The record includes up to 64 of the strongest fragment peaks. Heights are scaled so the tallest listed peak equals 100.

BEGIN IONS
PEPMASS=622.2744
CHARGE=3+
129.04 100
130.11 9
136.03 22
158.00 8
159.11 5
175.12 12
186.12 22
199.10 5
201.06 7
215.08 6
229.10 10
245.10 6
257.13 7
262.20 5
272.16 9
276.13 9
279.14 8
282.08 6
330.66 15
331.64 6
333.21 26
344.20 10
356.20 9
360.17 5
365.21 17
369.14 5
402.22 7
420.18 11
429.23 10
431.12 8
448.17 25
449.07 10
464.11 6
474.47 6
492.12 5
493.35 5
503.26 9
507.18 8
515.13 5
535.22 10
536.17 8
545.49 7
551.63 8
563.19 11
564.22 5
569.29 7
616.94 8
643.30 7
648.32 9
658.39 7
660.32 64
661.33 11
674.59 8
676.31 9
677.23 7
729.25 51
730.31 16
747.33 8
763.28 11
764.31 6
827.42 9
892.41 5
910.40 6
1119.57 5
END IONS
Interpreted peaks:
- y(1), 175.12
- y(2), 262.20
- y(3), 333.21
- y(4), 448.17
- y(5), 563.19
- y(5)++, 282.08
- y(6), 660.32
- y(6)++, 330.66
- y(7), 827.42
- y(9)++, 551.63
- b(2), 129.04
- b(3), 257.13
- b(4), 420.18
- b(5), 535.22
- b(6), 648.32
- b(7), 763.28
- b(8), 910.40
- y(2)-NH3, 245.10
- y(4)-NH3, 431.12
- y(7)-H3PO4, 729.25
- y(7)-H3PO4++, 365.21
- y(10)-H3PO4, 1119.57
- b(8)-H2O, 892.41
- a(3), 229.10
- imm Y, 136.03
- y(4) isotope, 449.07
- y(5) isotope, 564.22
- y(6) isotope, 661.33
- y(7)-H3PO4 isotope, 730.31
- b(7) isotope, 764.31
Top candidate: AGKYDLDFKS[Phospho]PDDASR, 0.99
Chemical formula: C77H118N21O31P
Monoisotopic mass: 1863.8040 Da
Matched intensity: 66%
From protein: Alpha-enolase (Eno1, P04764)
Protein positions: 254-269
Precursor neutral mass: 1863.801 Da
Stretches of unproven order: A1-G2

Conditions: This sample is of Rattus norvegicus origin. Conditions of this sample: strain: Sprague Dawley; material: ventral tegmental area tissue; extract: RIPA lysate, SDS-PAGE in-gel trypsin digest. Spectra were acquired on Orbitrap Fusion Lumos. Fragments were measured at unit resolution, so match them within 0.5 m/z.